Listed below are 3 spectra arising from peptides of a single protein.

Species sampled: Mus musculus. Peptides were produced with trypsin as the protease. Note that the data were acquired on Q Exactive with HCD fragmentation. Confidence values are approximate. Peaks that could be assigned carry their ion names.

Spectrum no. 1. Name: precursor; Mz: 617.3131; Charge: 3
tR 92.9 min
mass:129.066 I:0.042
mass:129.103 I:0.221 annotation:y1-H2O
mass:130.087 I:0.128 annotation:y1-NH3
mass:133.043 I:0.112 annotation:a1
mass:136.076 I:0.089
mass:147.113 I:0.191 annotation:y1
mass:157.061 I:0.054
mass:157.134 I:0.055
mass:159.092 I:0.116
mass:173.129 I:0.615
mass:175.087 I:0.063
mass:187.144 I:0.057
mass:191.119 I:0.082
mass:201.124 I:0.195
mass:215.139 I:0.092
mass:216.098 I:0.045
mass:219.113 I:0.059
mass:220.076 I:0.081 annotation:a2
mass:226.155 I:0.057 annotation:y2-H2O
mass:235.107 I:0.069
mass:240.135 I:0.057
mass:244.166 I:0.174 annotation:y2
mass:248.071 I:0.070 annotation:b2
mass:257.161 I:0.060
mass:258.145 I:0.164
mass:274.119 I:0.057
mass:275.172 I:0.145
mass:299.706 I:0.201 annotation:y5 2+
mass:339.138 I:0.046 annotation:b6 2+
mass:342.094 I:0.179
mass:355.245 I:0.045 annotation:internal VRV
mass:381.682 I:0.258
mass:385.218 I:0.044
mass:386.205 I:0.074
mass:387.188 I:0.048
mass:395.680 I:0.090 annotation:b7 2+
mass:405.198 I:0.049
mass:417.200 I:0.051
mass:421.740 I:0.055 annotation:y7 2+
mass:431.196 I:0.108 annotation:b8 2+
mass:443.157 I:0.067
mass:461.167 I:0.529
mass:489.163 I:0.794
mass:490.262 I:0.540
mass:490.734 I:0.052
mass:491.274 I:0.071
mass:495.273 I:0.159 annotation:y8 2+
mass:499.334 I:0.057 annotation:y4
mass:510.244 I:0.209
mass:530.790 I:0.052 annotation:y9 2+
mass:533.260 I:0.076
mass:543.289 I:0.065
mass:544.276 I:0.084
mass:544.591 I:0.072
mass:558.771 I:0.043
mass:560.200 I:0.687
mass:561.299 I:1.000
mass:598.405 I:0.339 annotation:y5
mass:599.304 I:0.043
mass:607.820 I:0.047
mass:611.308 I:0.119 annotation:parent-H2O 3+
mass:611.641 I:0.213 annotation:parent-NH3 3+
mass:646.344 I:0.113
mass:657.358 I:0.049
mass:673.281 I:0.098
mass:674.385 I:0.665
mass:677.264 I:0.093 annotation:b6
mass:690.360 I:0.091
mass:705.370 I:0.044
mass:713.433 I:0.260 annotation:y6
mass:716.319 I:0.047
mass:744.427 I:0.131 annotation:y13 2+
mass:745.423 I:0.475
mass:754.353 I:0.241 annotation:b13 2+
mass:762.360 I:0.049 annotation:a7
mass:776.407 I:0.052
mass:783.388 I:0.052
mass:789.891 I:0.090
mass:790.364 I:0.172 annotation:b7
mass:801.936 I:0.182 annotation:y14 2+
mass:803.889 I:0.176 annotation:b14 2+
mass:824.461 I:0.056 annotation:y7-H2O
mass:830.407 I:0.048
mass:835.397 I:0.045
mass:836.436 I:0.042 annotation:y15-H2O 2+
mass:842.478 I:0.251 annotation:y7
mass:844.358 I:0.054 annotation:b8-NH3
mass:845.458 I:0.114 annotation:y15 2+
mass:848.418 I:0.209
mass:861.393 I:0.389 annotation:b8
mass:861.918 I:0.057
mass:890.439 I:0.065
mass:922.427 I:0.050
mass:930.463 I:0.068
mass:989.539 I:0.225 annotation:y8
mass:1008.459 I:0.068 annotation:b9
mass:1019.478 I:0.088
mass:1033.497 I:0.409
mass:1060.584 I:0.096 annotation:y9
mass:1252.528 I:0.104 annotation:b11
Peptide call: C(+57.02)SDTRGIAFEDVRVPK
Certainty: 99%

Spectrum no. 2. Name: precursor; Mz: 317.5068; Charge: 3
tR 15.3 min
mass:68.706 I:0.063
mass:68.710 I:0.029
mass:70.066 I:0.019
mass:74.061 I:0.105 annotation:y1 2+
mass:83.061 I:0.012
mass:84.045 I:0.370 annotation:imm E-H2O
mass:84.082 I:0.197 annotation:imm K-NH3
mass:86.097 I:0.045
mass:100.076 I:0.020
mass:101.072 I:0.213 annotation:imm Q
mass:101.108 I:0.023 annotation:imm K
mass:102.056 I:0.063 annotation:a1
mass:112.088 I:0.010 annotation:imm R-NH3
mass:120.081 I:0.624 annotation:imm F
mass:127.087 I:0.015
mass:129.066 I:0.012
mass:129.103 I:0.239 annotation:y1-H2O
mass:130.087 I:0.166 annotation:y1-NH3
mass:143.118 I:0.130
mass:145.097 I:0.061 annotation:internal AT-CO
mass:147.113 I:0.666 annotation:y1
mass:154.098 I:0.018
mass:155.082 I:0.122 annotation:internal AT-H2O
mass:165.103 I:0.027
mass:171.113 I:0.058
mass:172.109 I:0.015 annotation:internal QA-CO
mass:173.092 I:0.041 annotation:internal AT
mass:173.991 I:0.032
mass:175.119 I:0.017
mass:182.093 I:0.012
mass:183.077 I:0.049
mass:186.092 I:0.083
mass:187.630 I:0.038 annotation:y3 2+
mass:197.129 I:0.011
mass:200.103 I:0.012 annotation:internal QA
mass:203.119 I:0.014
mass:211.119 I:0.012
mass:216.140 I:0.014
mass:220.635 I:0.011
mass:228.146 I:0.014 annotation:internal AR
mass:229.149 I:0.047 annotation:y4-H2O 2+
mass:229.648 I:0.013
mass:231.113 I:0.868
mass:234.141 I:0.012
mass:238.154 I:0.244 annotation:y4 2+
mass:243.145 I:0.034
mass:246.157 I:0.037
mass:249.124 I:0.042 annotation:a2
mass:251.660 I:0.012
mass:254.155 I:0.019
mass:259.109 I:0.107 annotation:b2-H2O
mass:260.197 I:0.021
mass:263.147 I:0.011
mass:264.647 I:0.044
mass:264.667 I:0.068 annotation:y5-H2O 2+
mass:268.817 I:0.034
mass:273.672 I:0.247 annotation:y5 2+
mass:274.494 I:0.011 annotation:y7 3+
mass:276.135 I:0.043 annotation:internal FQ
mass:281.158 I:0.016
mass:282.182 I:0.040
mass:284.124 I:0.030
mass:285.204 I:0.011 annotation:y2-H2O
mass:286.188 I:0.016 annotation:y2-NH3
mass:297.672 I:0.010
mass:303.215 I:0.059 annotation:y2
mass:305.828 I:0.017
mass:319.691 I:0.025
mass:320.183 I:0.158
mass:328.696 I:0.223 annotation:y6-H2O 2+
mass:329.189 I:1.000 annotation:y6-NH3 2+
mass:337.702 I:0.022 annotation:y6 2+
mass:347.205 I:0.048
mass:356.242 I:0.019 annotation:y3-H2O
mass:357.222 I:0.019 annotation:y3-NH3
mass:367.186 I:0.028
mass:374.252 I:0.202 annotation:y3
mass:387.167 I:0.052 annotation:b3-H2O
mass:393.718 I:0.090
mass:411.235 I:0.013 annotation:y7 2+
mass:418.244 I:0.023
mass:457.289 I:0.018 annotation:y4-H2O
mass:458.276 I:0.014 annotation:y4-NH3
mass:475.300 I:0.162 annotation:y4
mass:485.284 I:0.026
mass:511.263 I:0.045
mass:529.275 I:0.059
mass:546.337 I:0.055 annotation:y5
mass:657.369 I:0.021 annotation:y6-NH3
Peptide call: EFQATARK
Certainty: 99%

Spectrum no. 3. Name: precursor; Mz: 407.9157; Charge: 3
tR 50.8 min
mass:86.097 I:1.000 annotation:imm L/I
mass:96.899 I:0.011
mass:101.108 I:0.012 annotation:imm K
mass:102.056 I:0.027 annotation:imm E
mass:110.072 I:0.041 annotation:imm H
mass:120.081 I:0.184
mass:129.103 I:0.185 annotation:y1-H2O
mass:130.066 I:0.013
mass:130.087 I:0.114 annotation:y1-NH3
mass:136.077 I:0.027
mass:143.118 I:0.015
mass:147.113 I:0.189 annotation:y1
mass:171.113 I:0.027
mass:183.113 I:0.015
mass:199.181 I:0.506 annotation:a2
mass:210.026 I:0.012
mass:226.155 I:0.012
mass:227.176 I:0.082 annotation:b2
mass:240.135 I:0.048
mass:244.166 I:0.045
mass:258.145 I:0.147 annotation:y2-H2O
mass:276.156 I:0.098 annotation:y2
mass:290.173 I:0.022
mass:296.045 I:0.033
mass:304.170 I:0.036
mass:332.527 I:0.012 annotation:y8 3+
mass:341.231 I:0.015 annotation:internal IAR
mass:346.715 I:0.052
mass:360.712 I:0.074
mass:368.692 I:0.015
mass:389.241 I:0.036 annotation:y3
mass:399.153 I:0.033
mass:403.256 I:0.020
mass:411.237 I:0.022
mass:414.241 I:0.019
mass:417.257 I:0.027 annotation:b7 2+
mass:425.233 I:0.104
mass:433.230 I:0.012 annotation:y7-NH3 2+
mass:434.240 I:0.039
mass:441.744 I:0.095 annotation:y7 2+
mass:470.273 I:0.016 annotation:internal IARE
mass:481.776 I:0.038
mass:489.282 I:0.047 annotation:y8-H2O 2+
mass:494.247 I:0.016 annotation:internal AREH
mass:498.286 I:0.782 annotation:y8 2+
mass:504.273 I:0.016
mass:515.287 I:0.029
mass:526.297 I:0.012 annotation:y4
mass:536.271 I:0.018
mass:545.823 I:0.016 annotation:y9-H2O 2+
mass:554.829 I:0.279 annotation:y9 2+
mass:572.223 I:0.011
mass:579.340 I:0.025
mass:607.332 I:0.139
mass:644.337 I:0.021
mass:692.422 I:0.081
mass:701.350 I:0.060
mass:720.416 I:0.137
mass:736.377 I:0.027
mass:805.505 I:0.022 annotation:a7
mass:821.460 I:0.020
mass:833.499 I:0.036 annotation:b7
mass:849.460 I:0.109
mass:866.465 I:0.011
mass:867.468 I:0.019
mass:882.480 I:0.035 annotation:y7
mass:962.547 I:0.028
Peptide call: LIIAREHIEK
Certainty: 99%

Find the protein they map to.
Medium-chain specific acyl-CoA dehydrogenase, mitochondrial (Acadm, P45952).

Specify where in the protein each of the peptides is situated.
EFQATARK (47-54), CSDTRGIAFEDVRVPK (244-259), LIIAREHIEK (409-418).

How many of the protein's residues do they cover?
Together they cover 34 out of 421 residues (8%).